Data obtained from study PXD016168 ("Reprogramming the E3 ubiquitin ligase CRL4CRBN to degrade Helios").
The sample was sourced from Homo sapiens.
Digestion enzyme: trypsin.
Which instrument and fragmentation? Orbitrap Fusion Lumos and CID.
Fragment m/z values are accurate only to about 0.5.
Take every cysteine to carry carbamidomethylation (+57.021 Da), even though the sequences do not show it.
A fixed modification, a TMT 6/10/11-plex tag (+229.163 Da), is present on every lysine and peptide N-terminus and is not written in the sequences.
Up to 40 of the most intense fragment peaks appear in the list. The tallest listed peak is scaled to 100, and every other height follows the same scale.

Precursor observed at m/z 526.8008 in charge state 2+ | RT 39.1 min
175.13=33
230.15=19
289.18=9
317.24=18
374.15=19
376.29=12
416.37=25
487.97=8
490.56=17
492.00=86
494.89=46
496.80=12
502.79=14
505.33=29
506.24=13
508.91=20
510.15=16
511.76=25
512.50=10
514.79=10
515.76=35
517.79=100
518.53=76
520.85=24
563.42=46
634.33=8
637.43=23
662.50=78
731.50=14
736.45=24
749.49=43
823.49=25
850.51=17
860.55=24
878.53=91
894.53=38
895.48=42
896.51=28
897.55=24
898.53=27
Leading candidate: SVFVSER
Reliability: 99%
Alternatives: none in contention
Chemical formula: C44[13C]4H78N11[15N]O14; Calculated monoisotopic mass: 1051.5865 Da; Precursor mass error: +0.5 ppm; Cleavages seen: 6 of 6; Source protein: DNA replication factor Cdt1 (CDT1, Q9H211); Residues: 463-469; Neutral mass: 1051.587 Da; Residues the ladder does not order: none
Peak assignments: y1 (175.13), a1 (289.18), b1 (317.24), y3-NH3 (374.15), b2 (416.37), prec-H2O^2 (517.79), b3 (563.42), a4 (634.33), y5 (637.43), b4 (662.50), b5-H2O (731.50), y6 (736.45), b5 (749.49), a6 (850.51), b6-H2O (860.55), b6 (878.53)